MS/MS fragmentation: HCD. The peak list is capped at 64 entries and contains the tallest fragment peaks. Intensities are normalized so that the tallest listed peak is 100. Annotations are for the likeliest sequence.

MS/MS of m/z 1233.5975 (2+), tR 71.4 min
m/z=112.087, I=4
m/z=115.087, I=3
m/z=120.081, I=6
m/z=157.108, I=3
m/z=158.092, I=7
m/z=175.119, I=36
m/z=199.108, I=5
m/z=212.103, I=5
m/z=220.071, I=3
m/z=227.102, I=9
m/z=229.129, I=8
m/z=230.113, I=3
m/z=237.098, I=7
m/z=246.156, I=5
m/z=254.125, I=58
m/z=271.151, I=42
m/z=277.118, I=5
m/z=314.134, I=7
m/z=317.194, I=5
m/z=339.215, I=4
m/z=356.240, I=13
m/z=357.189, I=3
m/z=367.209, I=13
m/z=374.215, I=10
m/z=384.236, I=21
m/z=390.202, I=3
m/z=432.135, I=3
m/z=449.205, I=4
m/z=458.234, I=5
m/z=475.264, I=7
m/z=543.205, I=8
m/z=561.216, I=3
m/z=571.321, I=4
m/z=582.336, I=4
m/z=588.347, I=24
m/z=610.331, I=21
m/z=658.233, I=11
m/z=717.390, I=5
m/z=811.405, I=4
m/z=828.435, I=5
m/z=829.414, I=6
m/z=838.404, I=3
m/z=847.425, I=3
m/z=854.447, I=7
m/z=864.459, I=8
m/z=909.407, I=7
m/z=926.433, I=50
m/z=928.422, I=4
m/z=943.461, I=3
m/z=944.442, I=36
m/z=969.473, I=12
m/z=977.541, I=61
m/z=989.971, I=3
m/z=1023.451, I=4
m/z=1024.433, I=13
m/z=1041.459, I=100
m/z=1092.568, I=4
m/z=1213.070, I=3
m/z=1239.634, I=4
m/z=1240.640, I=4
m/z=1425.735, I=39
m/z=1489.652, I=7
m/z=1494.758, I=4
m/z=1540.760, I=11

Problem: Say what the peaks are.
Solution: b10 = 1041.459, y9 = 977.541, b2-NH3 = 254.125, b9 = 926.433, b2 = 271.151, y13 = 1425.735, y1 = 175.119, y6 = 588.347, b3 = 384.236, b5 = 610.331, b10-NH3 = 1024.433, a3 = 356.240, b3-NH3 = 367.209, y14 = 1540.760, y4 = 374.215, int. PE = 227.102, y2-NH3 = 229.129, int. PESGGD = 543.205, y8 = 864.459, y5 = 475.264, int. PES = 314.134, b14 = 1489.652, b9-NH3 = 909.407, y1-NH3 = 158.092, Imm-F = 120.081, y2 = 246.156, y7 = 717.390, int. PE-CO = 199.108, int. TGA-H2O = 212.103, int. FE = 277.118, y3 = 317.194, y5-NH3 = 458.234, b8 = 811.405, b10-H2O = 1023.451, y11 isotope = 1240.640, int. N[+0.9840]SVF = 449.205, Imm-R-NH3 = 112.087, y11 = 1239.634, y6-NH3 = 571.321, a5 = 582.336, y10 = 1092.568, y8-NH3 = 847.425, y1-H2O = 157.108, int. IFE = 390.202, y4-NH3 = 357.189, int. TGA = 230.113

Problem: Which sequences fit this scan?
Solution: NRIPESGGDN[+0.9840]SVFDIFELTGAAR 99%